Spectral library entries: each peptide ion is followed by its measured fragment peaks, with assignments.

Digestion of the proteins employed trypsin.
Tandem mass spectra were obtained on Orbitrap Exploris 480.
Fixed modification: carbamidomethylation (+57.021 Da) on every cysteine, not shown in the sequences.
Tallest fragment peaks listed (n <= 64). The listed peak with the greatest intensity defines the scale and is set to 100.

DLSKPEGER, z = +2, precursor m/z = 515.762
110.071 2
112.087 1 immonium R-NH3
129.102 30
136.076 1
147.113 1
158.092 2 y1-NH3
175.119 10 y1
183.113 1
201.123 23 a2
211.156 1
216.134 17 int SK
229.118 8 b2
257.125 1
288.203 9
313.209 1
316.150 2 b3
349.677 1 y6-NH3^2
361.183 5 y3
395.239 4
413.167 1 int PEGE
417.245 4
487.269 7
490.225 3 y4
498.304 2
532.273 1
569.267 1 y5-H2O
570.252 4 y5-NH3
587.278 100 y5
596.304 2
613.330 12
714.378 2
715.373 19 y6
725.345 2
742.372 16
771.435 2
774.398 4
784.389 2 y7-H2O
802.404 40 y7
827.469 2
855.458 2
873.465 4
883.458 2
915.489 5 y8
970.520 3
1012.543 13
1029.574 72
Probability: 0.99

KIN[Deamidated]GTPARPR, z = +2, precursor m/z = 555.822
110.071 12
112.087 3 immonium R-NH3
120.081 10
129.066 3
129.102 63
136.076 6
141.066 3
147.113 12
169.061 6
175.119 7 y1
186.087 24
191.103 5
191.118 3
200.139 19
209.104 6
230.114 3
230.150 6
242.187 3 b2
257.124 12
259.165 5
260.197 7
271.105 3
294.149 11
298.685 3 y5^2
346.160 3
357.213 3 b3
361.195 4
377.218 4
410.136 5
426.724 3 y8-NH3^2
441.214 4
447.219 3
452.179 5
469.203 11
491.775 3 y9^2
492.244 34
537.267 3
539.292 8
574.314 3
582.285 11
596.364 4 y5
597.299 3
631.340 4
670.194 3
704.389 3
710.384 7
724.371 4
727.407 5
728.393 100
754.433 52 y7
825.424 5
833.408 3
835.411 3
852.432 5 y8-NH3
853.416 18
856.490 9
869.460 40 y8
890.452 10
927.524 17
965.519 3 y9-NH3
966.496 4
1092.625 26
1109.505 32
1338.600 6
Probability: 0.99

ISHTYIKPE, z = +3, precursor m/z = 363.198
110.071 16 immonium H
116.071 2
120.081 5
122.071 2
129.102 51
136.076 7 immonium Y
148.061 3 y1
152.082 4
166.061 5
167.093 7
175.119 4
179.093 3
195.088 6
197.103 15 int SH-CO
207.088 4 int SH-H2O
208.072 11
225.098 91 int SH
226.155 3 int KP
227.103 2 y2-H2O
237.123 5 int TY-CO
239.114 4 int HT
242.187 14 int IK
245.114 100 y2
249.160 3
264.109 6
265.119 24 int TY
265.641 2
306.160 4
308.135 14 int SHT-H2O
320.172 2 b3-H2O
326.146 20 int SHT
354.168 7
360.191 3 int TYI-H2O
373.208 28 y3
378.202 10 int TYI
405.249 2 int YIK
412.161 3
423.230 2
443.203 4
461.213 3
469.741 2
471.199 12
473.285 3
486.292 7 y4
489.210 14 int SHTY
506.296 2 int TYIK
510.250 4
515.262 3 int HTYI
556.287 3
574.297 9 a5
584.282 12 b5-H2O
597.281 3
602.292 13 b5
649.354 14 y5
712.376 3
732.399 3 y6-H2O
750.400 22 y6
809.428 8
827.440 6
840.305 2
869.452 23 y7-H2O
887.467 19 y7
956.483 49 y8-H2O
974.492 22 y8
Probability: 0.99

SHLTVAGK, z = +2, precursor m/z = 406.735
110.071 65 immonium H
120.081 13
124.039 10
129.102 100 y1-H2O
130.086 18 y1-NH3
136.076 24
141.066 12
147.113 28 y1
156.077 30
158.092 6
166.061 6
167.092 6
175.119 44
186.124 6 y2-H2O
188.038 7
191.118 6
195.088 6
197.164 5
204.134 11 y2
205.064 9
208.072 7
225.098 33 b2
235.120 6
240.135 5
247.144 6
251.151 7
258.145 8 y3-NH3
269.641 12
275.173 11 y3
281.177 6
288.203 5
301.130 7
338.183 8 b3
374.239 5 y4
381.189 7
389.186 7
397.217 5
399.235 5
401.214 29
475.287 7 y5
495.180 13
495.268 13
497.313 9
518.293 18
519.296 41
538.272 16
544.252 6
558.267 6
588.311 6
588.369 28 y6
598.367 23
609.347 35 b6
666.322 7
675.270 8
681.356 13
682.359 88
692.344 10
701.337 10
708.310 9
713.336 31
725.431 12 y7
794.426 13
811.416 23
813.398 27
Probability: 0.99